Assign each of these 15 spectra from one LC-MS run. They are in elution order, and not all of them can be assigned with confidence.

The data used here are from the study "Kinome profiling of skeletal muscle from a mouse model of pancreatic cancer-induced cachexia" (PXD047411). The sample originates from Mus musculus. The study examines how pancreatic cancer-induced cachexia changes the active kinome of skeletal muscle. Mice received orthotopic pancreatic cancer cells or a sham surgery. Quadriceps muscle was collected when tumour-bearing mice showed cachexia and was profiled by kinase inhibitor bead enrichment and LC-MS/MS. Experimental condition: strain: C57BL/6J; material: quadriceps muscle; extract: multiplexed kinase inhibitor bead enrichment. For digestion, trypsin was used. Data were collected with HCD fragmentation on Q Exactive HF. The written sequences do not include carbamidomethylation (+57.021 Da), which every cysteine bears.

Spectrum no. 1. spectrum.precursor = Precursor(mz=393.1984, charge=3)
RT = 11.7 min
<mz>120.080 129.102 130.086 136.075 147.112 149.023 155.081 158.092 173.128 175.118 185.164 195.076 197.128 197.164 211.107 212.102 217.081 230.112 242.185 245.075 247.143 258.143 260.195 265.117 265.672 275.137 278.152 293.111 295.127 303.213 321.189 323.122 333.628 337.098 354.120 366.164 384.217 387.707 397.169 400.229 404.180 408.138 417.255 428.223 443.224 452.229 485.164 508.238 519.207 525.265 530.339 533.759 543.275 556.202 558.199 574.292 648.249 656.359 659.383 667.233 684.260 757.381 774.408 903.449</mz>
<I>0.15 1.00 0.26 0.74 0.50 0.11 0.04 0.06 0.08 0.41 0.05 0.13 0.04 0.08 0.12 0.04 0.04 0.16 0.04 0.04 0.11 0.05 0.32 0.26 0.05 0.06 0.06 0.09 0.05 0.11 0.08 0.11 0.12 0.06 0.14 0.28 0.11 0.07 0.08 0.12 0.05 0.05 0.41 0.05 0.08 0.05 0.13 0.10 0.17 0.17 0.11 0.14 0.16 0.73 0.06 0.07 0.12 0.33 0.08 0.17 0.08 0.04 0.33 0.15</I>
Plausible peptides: not identified
Precursor neutral mass: 1176.573 Da

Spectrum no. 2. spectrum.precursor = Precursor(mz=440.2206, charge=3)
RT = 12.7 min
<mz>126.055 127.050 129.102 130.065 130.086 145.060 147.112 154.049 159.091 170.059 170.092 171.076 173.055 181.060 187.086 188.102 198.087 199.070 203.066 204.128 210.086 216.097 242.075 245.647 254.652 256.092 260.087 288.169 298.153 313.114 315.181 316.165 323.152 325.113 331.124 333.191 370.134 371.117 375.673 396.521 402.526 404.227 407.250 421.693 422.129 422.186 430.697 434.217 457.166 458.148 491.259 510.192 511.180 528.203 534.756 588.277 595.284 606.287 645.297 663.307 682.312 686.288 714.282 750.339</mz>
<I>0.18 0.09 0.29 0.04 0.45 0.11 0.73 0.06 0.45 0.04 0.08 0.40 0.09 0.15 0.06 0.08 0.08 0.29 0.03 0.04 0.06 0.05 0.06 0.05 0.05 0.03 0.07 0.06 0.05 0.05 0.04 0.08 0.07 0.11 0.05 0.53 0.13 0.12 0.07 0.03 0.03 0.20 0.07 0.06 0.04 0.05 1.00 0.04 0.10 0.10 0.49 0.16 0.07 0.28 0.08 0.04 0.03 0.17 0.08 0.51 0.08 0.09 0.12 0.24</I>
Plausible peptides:
1. RLHTESGEFSR	unlikely
Precursor neutral mass: 1317.640 Da
Fragment matches:
595.284  y5+
682.312  y6+
407.250  b3+
204.128  b3++
254.652  b4++
245.647  b4-H2O++
434.217  parent-H2O+++

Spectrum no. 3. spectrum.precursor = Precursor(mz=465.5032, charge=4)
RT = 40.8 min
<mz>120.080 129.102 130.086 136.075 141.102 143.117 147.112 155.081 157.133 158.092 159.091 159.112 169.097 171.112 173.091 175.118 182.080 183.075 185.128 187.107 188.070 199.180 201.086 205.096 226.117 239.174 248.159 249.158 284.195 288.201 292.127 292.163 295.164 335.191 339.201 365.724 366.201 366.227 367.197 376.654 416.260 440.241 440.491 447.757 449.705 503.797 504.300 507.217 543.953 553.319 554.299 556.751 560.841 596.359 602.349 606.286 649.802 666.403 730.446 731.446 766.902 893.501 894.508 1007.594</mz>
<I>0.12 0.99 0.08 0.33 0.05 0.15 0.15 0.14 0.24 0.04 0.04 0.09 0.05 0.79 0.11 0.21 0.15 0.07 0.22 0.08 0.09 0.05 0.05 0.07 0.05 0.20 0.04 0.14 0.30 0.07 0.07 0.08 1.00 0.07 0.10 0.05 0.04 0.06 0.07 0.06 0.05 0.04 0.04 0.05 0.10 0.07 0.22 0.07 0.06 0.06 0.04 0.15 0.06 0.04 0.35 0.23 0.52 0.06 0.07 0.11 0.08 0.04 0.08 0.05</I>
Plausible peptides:
1. KTPGAMEHELVLHQLR	probable
Precursor neutral mass: 1857.984 Da | Cleavage: one end was not made by the enzyme
Fragment matches:
175.118  y1+
288.201  y2+
416.260  y3+
553.319  y4+
666.403  y5+
1007.594  y8+
504.300  y8++
766.902  y13++
543.953  y14+++
158.092  y1-NH3+
367.197  b4-NH3+

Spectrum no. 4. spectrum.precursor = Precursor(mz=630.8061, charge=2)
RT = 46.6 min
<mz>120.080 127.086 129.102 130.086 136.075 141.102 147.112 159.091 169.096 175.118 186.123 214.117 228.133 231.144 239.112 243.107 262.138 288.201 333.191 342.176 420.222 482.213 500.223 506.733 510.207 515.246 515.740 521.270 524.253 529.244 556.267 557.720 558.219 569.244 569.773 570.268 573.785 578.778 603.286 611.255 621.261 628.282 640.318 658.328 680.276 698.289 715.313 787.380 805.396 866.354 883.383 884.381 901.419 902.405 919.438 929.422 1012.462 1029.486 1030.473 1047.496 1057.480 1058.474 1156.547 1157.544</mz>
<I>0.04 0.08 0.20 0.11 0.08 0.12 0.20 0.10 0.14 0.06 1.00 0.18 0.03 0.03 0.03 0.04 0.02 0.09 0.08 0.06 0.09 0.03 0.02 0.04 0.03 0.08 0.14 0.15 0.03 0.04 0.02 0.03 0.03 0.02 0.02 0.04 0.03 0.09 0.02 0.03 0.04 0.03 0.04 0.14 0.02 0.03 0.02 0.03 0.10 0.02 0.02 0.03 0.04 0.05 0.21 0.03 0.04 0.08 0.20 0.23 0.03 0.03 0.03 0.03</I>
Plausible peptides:
1. NVQNFHTSWK	confident
Precursor neutral mass: 1259.598 Da | Cleavage: one end was not made by the enzyme
Fragment matches:
147.112  y1+
333.191  y2+
420.222  y3+
521.270  y4+
658.328  y5+
805.396  y6+
919.438  y7+
1047.496  y8+
524.253  y8++
573.785  y9++
214.117  b2+
342.176  b3+
603.286  b5+
129.102  y1-H2O+
130.086  y1-NH3+
640.318  y5-H2O+
787.380  y6-H2O+
901.419  y7-H2O+
902.405  y7-NH3+
1029.486  y8-H2O+
1030.473  y8-NH3+
515.246  y8-H2O++
515.740  y8-NH3++
186.123  a2+
228.133  int(VQ)
239.112  int(HT)
243.107  int(QN)
500.223  int(NFHT)
120.080  immonium F
159.091  immonium W

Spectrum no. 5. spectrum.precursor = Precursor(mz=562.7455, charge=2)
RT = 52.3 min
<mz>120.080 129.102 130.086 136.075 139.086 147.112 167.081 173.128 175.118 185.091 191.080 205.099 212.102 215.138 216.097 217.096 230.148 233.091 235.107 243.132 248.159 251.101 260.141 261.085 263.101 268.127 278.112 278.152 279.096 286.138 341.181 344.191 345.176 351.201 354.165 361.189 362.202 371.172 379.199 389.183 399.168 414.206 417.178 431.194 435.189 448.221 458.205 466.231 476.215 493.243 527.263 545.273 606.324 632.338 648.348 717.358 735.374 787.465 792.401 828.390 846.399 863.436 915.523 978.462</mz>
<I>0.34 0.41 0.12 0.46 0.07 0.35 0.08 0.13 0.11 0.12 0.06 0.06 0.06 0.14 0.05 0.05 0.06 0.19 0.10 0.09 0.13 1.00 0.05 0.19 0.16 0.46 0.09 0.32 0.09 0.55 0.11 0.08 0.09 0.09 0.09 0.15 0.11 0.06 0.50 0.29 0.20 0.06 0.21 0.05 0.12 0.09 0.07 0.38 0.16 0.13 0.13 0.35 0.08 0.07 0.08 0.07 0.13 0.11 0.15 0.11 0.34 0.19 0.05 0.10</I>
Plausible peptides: not identified
Precursor neutral mass: 1123.476 Da

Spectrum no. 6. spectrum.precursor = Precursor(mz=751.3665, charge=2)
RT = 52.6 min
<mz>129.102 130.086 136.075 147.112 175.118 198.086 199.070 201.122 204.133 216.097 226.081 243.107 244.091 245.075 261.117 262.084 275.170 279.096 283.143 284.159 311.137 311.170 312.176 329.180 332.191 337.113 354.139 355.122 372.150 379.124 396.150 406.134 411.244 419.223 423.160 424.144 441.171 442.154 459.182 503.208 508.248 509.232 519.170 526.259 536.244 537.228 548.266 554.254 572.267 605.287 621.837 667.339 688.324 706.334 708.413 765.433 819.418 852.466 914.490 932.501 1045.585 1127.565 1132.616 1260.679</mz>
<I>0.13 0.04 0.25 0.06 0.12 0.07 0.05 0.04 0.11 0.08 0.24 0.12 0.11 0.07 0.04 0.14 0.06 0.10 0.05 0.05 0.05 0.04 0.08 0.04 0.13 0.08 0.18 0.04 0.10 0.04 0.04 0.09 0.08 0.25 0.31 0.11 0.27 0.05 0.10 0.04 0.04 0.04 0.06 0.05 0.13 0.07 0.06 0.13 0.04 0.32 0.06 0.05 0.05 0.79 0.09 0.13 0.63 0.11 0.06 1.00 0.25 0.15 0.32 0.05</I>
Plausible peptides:
1. TCLPDQNDVIQAK	possible
Precursor neutral mass: 1500.718 Da
Fragment matches:
147.112  y1+
1127.565  y10+
262.084  b2+
129.102  y1-H2O+
130.086  y1-NH3+
201.122  y2-NH3+
329.180  y3-NH3+

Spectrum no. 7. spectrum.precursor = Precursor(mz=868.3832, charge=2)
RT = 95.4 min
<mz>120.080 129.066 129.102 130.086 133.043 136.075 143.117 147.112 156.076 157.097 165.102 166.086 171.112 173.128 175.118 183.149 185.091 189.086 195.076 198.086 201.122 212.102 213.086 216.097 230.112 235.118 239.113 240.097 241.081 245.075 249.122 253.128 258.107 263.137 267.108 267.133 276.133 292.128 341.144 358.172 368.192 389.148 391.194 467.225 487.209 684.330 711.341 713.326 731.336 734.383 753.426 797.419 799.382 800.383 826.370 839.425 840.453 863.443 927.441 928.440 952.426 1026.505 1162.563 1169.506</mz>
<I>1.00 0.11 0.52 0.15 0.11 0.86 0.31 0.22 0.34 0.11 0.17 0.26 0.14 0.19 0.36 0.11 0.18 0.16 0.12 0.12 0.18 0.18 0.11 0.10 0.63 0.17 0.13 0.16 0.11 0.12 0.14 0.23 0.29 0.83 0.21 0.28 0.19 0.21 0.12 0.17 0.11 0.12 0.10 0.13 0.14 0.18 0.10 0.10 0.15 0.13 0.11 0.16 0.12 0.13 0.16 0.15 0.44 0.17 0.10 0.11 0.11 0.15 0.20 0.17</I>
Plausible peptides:
1. TQQEMLYQTQMSTF	probable
Precursor neutral mass: 1734.752 Da | Cleavage: one end was not made by the enzyme
Fragment matches:
166.086  y1+
267.133  y2+
230.112  b2+
358.172  b3+
487.209  b4+
731.336  b6+
249.122  y2-H2O+
212.102  b2-H2O+
213.086  b2-NH3+
341.144  b3-NH3+
713.326  b6-H2O+
389.148  int(QEM)
120.080  immonium F
136.075  immonium Y

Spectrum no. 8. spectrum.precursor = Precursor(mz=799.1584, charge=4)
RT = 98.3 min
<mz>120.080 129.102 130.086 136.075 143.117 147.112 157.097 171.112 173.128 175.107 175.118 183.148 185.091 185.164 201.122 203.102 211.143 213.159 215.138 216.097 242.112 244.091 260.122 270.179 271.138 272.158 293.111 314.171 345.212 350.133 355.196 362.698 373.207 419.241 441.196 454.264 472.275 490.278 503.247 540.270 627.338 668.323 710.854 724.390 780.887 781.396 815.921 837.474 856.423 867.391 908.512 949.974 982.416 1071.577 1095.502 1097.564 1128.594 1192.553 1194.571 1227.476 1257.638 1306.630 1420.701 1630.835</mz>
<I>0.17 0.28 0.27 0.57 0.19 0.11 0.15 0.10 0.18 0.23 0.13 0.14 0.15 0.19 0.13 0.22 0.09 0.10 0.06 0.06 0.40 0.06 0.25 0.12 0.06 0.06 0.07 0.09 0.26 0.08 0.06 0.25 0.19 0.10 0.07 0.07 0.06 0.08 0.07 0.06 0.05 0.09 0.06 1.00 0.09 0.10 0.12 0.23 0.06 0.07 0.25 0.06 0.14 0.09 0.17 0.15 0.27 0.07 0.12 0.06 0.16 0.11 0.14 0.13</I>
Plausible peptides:
1. VGNEYVTKGQTVQQVYNSVGALAKSMYEK at M+2	possible
Precursor neutral mass: 3192.604 Da (M+2 peak)
Fragment matches:
147.112  y1+
856.423  y7+
1097.564  y10+
780.887  y14++
157.097  b2+
271.138  b3+
130.086  y1-NH3+
949.974  y17-NH3++
129.102  a2+
136.075  immonium Y
781.396  y14++ 13C

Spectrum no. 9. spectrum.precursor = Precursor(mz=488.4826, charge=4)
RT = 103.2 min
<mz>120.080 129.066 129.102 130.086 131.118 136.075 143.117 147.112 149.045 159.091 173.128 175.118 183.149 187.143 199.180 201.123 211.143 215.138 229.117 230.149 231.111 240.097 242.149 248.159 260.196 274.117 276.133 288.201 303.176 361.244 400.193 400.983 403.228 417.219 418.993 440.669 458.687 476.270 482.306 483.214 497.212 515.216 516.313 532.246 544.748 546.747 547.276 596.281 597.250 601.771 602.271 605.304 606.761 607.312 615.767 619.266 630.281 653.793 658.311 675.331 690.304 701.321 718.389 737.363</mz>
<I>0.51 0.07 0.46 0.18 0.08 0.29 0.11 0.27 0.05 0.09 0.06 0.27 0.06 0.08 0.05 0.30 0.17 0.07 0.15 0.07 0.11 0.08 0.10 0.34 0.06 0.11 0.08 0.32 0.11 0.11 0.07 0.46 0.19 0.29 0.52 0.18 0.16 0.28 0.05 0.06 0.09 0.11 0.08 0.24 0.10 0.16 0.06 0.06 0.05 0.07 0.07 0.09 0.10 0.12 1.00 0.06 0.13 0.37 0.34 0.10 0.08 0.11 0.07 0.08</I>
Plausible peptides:
1. LQQELDDLVVDLDNQR plus a potassium ion in place of a proton (+37.956 Da), site not determined	possible
Precursor neutral mass: 1949.901 Da
Fragment matches:
175.118  y1+
303.176  y2+
417.219  y3+
532.246  y4+
242.149  b2+
400.193  y3-NH3+
515.216  y4-NH3+

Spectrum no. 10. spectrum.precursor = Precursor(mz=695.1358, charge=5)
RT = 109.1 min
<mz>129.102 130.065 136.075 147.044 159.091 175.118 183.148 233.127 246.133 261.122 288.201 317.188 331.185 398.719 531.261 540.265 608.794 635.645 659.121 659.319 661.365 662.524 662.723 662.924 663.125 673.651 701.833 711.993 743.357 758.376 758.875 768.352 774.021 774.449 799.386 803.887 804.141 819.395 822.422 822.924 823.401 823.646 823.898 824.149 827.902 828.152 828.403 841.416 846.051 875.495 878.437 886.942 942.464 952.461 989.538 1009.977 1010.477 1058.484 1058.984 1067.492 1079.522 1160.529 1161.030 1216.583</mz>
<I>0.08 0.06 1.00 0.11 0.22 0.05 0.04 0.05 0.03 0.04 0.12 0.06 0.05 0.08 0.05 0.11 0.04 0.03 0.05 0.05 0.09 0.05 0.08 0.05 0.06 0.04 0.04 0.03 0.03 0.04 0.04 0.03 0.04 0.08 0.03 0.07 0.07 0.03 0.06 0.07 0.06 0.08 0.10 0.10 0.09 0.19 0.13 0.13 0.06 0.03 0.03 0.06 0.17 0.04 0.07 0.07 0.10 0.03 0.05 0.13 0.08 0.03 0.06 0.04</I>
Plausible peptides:
1. YPIE[+14.0157]HGIITNWDDMEKIWHHTFYNELR	likely
Precursor neutral mass: 3470.643 Da
Fragment matches:
175.118  y1+
288.201  y2+
841.416  y6+
942.464  y7+
1079.522  y8+
540.265  y8++
1216.583  y9+
608.794  y9++
701.833  y10++
758.376  y11++
822.422  y12++
886.942  y13++
952.461  y14++
1009.977  y15++
673.651  y15+++
1067.492  y16++
711.993  y16+++
1160.529  y17++
774.021  y17+++
662.524  y26^5
261.122  b2+
823.401  y6-H2O+
531.261  y8-H2O++
878.437  y13-NH3++
1058.484  y16-H2O++
1058.984  y16-NH3++
233.127  a2+
661.365  int(PIE[+14.0157]HGI)
136.075  immonium Y
159.091  immonium W
662.723  y26^5 13C
662.924  y26^5 13C2
663.125  y26^5 13C3
758.875  y11++ 13C
822.924  y12++ 13C
1010.477  y15++ 13C
1161.030  y17++ 13C

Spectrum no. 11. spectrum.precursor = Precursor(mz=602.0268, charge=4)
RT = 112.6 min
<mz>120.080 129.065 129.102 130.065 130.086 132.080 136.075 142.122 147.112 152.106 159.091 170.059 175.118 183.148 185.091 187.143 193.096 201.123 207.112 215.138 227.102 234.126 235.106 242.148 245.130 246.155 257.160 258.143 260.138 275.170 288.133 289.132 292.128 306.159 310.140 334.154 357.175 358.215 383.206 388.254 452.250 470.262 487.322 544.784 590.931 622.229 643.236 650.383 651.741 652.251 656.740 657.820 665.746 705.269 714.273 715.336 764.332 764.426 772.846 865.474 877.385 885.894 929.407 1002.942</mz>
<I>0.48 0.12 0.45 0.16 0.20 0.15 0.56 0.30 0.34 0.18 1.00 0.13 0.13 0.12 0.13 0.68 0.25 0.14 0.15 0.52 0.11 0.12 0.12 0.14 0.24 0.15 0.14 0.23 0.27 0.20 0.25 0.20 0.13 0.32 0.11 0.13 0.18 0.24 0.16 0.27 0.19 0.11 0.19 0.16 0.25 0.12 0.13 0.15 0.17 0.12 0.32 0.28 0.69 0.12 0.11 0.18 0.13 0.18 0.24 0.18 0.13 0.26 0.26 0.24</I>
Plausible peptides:
1. LTWFSPEDDGGSPITNYVIQK, carrying a calcium ion in place of two protons (+37.947 Da) at an undetermined site	probable
Precursor neutral mass: 2404.078 Da
Fragment matches:
147.112  y1+
275.170  y2+
388.254  y3+
487.322  y4+
650.383  y5+
764.426  y6+
865.474  y7+
715.336  y13++
772.846  y14++
885.894  y16++
929.407  y17++
1002.942  y18++
215.138  b2+
129.102  y1-H2O+
130.086  y1-NH3+
257.160  y2-H2O+
258.143  y2-NH3+
764.332  y14-NH3++
877.385  y16-NH3++
383.206  b3-H2O+
187.143  a2+
185.091  int(SP)
207.112  int(FS-CO)
227.102  int(PE)
235.106  int(FS)
242.148  int(IQ)
260.138  int(TW-CO)
288.133  int(TW)
306.159  int(WF-CO)
334.154  int(WF)
120.080  immonium F
136.075  immonium Y
159.091  immonium W

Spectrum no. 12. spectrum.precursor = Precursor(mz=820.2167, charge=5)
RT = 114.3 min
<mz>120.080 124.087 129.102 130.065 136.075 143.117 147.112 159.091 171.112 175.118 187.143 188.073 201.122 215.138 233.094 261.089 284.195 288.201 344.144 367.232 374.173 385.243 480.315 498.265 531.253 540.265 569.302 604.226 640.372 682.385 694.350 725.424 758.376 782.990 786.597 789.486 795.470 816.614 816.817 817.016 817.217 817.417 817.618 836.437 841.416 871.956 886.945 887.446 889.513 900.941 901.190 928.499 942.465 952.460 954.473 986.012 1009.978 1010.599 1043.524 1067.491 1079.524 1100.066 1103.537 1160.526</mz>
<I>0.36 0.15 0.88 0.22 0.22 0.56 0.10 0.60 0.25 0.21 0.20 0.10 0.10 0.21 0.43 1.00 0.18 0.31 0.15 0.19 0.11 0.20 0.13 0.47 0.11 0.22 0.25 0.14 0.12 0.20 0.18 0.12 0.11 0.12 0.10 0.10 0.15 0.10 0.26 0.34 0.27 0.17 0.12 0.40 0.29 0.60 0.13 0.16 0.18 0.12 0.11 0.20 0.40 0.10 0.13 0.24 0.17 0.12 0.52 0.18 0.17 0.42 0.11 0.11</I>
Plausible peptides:
1. GILTLKYPIE[+14.0157]HGIITNWDDMEKIWHHTFYNELR	likely
2. GILTLK[+14.0157]YPIEHGIITNWDDMEKIWHHTFYNELR	unlikely
Precursor neutral mass: 4096.047 Da
Fragment matches, assuming the first:
175.118  y1+
288.201  y2+
694.350  y5+
841.416  y6+
942.465  y7+
1079.524  y8+
540.265  y8++
758.376  y11++
886.945  y13++
952.460  y14++
1009.978  y15++
1067.491  y16++
1160.526  y17++
1103.537  y26+++
171.112  b2+
284.195  b3+
385.243  b4+
789.486  b7+
640.372  b11++
725.424  b13++
889.513  b16++
367.232  b4-H2O+
480.315  b5-H2O+
143.117  a2+
816.614  parent-H2O^5
816.817  parent-NH3^5
187.143  int(LT-CO)
215.138  int(LT)
233.094  int(ME-CO)
261.089  int(ME)
120.080  immonium F
136.075  immonium Y
159.091  immonium W
817.016  parent-NH3^5 13C
817.217  parent-NH3^5 13C2
817.417  parent-NH3^5 13C3
887.446  y13++ 13C

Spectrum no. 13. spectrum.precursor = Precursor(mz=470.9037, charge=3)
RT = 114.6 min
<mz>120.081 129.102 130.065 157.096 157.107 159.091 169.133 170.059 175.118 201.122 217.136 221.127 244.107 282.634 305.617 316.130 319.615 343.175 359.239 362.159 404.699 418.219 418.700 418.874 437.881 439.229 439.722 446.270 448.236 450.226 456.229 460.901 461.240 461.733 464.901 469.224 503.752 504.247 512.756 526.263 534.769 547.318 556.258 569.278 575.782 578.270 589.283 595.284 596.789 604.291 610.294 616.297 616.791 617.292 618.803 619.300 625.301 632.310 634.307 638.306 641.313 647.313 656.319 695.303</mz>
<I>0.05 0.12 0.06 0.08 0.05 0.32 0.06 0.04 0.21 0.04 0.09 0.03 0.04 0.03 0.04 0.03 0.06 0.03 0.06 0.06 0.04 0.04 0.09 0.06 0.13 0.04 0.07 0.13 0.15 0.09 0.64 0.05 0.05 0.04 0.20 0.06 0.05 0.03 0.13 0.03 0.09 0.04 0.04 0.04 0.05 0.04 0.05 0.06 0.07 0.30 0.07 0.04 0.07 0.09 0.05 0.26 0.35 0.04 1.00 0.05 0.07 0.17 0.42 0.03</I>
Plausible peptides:
1. VGWEQLLTSIAR plus a calcium ion in place of two protons (+37.947 Da), site not determined	probable
Precursor neutral mass: 1409.689 Da
Fragment matches:
175.118  y1+
359.239  y3+
446.270  y4+
547.318  y5+
534.769  y9++
418.874  y10+++
656.319  y11++
437.881  y11+++
157.096  b2+
343.175  b3+
157.107  y1-H2O+
618.803  y10-H2O++
619.300  y10-NH3++
647.313  y11-H2O++
129.102  a2+
464.901  parent-H2O+++
159.091  immonium W

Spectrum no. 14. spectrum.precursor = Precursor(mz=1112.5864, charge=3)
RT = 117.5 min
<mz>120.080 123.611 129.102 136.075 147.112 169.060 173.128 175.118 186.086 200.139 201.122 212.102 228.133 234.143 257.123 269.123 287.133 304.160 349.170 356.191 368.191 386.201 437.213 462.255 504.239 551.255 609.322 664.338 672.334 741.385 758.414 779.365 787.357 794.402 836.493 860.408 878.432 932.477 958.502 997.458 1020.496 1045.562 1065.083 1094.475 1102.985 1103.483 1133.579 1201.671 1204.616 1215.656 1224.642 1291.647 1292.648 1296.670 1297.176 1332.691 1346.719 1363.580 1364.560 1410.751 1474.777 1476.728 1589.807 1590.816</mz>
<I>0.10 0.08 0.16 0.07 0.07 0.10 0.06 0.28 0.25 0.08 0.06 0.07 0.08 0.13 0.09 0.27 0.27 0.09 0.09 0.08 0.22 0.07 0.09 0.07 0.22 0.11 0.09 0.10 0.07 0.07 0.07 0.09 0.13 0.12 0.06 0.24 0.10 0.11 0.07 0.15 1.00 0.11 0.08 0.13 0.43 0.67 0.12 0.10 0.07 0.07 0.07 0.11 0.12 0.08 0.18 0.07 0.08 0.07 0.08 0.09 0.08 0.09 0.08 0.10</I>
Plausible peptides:
1. GQTVQQVYNSVGALAKAVYEKM[+15.9949]FLWMVTR at M+2	possible
2. GQTVQQVYNSVGALAKAVYEKMFLWM[+15.9949]VTR at M+2	possible
Precursor neutral mass: 3334.737 Da (M+2 peak)
Fragment matches, assuming the first:
175.118  y1+
1215.656  y21++
1297.176  y22++
1346.719  y23++
1410.751  y24++
1474.777  y25++
186.086  b2+
287.133  b3+
386.201  b4+
741.385  b7+
1204.616  b11+
169.060  b2-NH3+
269.123  b3-H2O+
368.191  b4-H2O+
120.080  immonium F
136.075  immonium Y

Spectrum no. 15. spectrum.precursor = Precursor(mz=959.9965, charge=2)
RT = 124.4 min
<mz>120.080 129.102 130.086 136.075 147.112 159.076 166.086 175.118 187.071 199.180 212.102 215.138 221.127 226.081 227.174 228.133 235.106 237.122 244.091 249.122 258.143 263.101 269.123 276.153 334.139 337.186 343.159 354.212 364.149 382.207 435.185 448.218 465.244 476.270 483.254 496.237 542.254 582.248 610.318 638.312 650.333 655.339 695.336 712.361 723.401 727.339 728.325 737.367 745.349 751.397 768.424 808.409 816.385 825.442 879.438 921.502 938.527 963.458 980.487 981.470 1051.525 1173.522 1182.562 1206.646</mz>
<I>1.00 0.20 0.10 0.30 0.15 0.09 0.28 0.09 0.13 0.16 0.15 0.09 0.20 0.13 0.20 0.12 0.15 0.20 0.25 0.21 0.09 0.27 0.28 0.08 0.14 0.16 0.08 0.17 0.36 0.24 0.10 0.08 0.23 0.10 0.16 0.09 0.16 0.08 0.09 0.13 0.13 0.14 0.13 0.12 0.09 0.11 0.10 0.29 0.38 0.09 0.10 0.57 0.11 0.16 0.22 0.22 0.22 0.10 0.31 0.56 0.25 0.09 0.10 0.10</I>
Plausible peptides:
1. ILAQDNLGLPNGLTFDAF	probable
Precursor neutral mass: 1917.978 Da | Cleavage: one end was not made by the enzyme
Fragment matches:
166.086  y1+
237.122  y2+
981.470  y9+
227.174  b2+
655.339  b6+
768.424  b7+
825.442  b8+
938.527  b9+
1206.646  b12+
334.139  y3-H2O+
582.248  y5-H2O+
695.336  y6-H2O+
963.458  y9-H2O+
638.312  b6-NH3+
751.397  b7-NH3+
808.409  b8-NH3+
921.502  b9-NH3+
199.180  a2+
269.123  int(PNG)
343.159  int(DNL)
364.149  int(TFD)
382.207  int(GLPN)
435.185  int(TFDA)
483.254  int(PNGLT)
120.080  immonium F